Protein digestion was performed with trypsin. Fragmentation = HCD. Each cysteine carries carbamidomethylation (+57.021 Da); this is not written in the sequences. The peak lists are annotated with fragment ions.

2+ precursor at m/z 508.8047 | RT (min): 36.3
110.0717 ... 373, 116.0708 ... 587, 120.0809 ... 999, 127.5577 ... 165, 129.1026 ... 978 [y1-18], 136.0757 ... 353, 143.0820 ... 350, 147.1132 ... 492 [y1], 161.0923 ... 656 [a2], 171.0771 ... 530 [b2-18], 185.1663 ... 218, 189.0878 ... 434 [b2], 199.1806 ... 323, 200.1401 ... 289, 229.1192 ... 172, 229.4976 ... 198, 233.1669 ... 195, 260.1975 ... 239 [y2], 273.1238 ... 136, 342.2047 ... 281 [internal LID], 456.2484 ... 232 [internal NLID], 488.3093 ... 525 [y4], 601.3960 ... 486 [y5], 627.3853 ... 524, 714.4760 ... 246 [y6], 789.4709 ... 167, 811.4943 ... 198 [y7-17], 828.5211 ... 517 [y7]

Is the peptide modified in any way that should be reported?
No, none to report.

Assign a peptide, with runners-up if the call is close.
  STNLIDLLK (near certain)

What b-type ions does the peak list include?
b2.

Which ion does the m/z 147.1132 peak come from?
m/z 147.1132 is labelled y1, which refers to the last residue (K), charge 1+.

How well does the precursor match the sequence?
Calculated m/z 508.8030 implies an error of +3.4 ppm.

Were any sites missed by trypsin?
Missed cleavages: none.